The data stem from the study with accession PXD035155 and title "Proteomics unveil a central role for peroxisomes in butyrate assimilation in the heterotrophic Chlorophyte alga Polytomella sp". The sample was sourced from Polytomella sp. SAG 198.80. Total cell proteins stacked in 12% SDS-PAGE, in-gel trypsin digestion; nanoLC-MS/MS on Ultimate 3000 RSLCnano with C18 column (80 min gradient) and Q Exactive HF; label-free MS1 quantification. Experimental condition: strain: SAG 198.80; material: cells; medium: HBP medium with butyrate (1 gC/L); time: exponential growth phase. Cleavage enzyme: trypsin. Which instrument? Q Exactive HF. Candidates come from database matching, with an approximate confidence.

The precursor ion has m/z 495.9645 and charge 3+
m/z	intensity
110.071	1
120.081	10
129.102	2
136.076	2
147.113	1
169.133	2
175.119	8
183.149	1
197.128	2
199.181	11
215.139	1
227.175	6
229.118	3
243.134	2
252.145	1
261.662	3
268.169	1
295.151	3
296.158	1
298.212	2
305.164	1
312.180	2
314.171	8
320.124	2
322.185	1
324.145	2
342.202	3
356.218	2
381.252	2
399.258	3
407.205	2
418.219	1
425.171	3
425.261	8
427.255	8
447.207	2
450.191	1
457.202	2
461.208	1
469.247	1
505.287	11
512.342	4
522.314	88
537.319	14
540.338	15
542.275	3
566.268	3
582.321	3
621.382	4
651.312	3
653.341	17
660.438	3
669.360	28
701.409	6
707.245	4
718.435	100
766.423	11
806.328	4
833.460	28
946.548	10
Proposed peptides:
- LLEALIDPVPLHR - firm, 99%
Mods: none; Chemical formula: C69H116N18O18; Theoretical neutral mass: 1484.8715 Da; Precursor mass error: +0.1 ppm; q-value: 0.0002; Protein: SNU114 homolog (PPAR00522_LOCUS5421, A0A7S0YGH6); Location: 375-387; Measured neutral mass: 1484.872 Da
Peak annotations:
110.071	1	immonium H
120.081	10	unassigned
129.102	2	unassigned
136.076	2	unassigned
147.113	1	unassigned
169.133	2	int PV-CO
175.119	8	y1
183.149	1	unassigned
197.128	2	int PV
199.181	11	a2
215.139	1	int LE-CO
227.175	6	b2
229.118	3	int ID
243.134	2	int LE
252.145	1	unassigned
261.662	3	y4++
268.169	1	unassigned
295.151	3	y2-NH3
296.158	1	int LEA-H2O
298.212	2	int ALI
305.164	1	unassigned
312.180	2	y2
314.171	8	int LEA
320.124	2	unassigned
322.185	1	unassigned
324.145	2	unassigned
342.202	3	int LID
356.218	2	b3
381.252	2	unassigned
399.258	3	a4
407.205	2	unassigned
418.219	1	unassigned
425.171	3	unassigned
425.261	8	y3
427.255	8	b4
447.207	2	unassigned
450.191	1	unassigned
457.202	2	unassigned
461.208	1	unassigned
469.247	1	unassigned
505.287	11	y4-NH3
512.342	4	a5
522.314	88	y4
537.319	14	unassigned
540.338	15	b5
542.275	3	unassigned
566.268	3	unassigned
582.321	3	unassigned
621.382	4	y5
651.312	3	unassigned
653.341	17	unassigned
660.438	3	unassigned
669.360	28	unassigned
701.409	6	y6-NH3
707.245	4	unassigned
718.435	100	y6
766.423	11	unassigned
806.328	4	unassigned
833.460	28	y7
946.548	10	y8